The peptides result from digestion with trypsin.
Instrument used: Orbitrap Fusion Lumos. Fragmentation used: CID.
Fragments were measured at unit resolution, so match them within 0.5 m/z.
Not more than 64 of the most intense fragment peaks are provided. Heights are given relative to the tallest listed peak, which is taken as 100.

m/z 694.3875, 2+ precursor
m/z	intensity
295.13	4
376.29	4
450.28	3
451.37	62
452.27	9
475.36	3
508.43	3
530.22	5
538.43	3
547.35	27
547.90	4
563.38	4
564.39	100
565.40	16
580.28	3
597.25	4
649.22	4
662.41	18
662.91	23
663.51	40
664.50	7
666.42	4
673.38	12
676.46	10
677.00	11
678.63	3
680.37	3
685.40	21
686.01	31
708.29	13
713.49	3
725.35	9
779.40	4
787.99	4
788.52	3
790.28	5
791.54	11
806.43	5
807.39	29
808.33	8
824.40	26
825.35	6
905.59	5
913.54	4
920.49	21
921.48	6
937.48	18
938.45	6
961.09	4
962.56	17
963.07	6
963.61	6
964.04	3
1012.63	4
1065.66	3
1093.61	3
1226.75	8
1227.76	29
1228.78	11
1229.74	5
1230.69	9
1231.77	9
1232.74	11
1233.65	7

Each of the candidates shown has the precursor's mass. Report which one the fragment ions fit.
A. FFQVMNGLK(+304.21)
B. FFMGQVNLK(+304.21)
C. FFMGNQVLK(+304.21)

C fits best. Matched b and y ions by option: 7 for A, 10 for B and 13 for C.

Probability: 0.99
Assignments:
m/z 295.13: b2+
m/z 451.37: y1+
m/z 452.27: y1+ iso1
m/z 547.35: y2-NH3+ or y7++
m/z 564.39: y2+
m/z 565.40: y2+ iso1
m/z 580.28: b5-NH3+
m/z 597.25: b5+
m/z 663.51: y3+
m/z 664.50: y3+ iso1
m/z 685.40: parent-H2O++
m/z 708.29: b6-NH3+
m/z 725.35: b6+
m/z 791.54: y4+
m/z 806.43: b7-H2O+
m/z 807.39: b7-NH3+
m/z 808.33: b7-NH3+ iso1
m/z 824.40: b7+
m/z 825.35: b7+ iso1
m/z 905.59: y5+
m/z 920.49: b8-NH3+
m/z 921.48: b8-NH3+ iso1
m/z 937.48: b8+
m/z 938.45: b8+ iso1
m/z 962.56: y6+
m/z 1093.61: y7+